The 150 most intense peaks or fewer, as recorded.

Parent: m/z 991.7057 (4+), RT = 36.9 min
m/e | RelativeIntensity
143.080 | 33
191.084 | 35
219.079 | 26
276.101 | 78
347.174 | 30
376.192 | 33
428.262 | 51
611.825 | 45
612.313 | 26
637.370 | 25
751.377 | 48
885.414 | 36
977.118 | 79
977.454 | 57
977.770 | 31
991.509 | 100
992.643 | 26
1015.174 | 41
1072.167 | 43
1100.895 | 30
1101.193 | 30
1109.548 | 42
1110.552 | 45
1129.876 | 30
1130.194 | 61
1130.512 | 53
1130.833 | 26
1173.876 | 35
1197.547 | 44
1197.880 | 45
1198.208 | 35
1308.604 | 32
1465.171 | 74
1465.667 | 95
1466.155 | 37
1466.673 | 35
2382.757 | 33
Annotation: y4 (428.262) | y7 +HGE (751.377) | y7++ (376.192) | y11 (1109.548) | y12++ +I (611.825) | y17++ (885.414) | y25++ (1308.604) | y33+++ (1129.876) | b2 +SM (219.079) | b3 +G (276.101) | a2 (191.084) | y11 iso1 (1110.552)
Peptide: SMGVAMSSATLPSKGGPIFDMEDGDMEIGMGIHGEPGVR (confidence 60%)
Measured neutral mass: 3962.794 Da

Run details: The sample analysed here came from Eubacterium maltosivorans. Recorded for this sample: material: cells; medium: basal medium with 2.5 g/L peptone and 2.5 g/L yeast extract; time: late exponential phase. The peptides come from proteins digested with trypsin. The mass spectrometer used was Orbitrap Exploris 480, with HCD as the fragmentation method.